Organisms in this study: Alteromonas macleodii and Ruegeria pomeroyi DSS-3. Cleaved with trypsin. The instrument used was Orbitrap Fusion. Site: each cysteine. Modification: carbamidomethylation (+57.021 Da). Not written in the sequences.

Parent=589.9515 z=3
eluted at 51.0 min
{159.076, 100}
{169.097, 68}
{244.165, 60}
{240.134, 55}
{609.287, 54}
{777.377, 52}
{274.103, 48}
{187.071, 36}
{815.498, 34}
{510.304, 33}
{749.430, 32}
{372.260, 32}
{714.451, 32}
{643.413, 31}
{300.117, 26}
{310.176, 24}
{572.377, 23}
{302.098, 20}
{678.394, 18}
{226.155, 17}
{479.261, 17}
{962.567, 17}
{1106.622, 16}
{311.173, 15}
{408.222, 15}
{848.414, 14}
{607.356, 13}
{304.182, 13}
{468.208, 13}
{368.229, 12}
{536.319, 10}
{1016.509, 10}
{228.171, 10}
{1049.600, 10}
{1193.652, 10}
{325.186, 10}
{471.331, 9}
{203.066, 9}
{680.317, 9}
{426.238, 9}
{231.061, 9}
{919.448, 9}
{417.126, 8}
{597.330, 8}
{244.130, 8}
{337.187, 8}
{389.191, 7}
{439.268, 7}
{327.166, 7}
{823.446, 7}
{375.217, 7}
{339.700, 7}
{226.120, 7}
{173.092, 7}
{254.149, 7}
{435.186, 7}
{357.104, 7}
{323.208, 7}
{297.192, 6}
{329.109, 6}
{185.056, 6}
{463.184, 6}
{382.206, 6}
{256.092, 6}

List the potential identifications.
SADADDSGSFTAATVKPK
Conf.: secure

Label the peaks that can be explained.
y2 +PK at 244.165, y3 +K at 372.260, y4 +V at 471.331, y5 +T at 572.377, y6 +A at 643.413, y7 +A at 714.451, y8 +T at 815.498, y9 +F at 962.567, y10 +S at 1049.600, y11 +G at 1106.622, y12 +S at 1193.652, y12++ at 597.330, b2 +SA at 159.076, b3 +D at 274.103, y2-H2O at 226.155, b3-H2O at 256.092, internal-TAA-H2O at 226.120, internal-TAA at 244.130, internal-DAD at 302.098, internal-DADD at 417.126

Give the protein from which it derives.
Type IV pilus biogenesis protein PilP (SPO1427, Q5LTI7, Ruegeria pomeroyi), residues 650 to 667.

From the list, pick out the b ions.
b2 and b3.

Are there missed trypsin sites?
None present.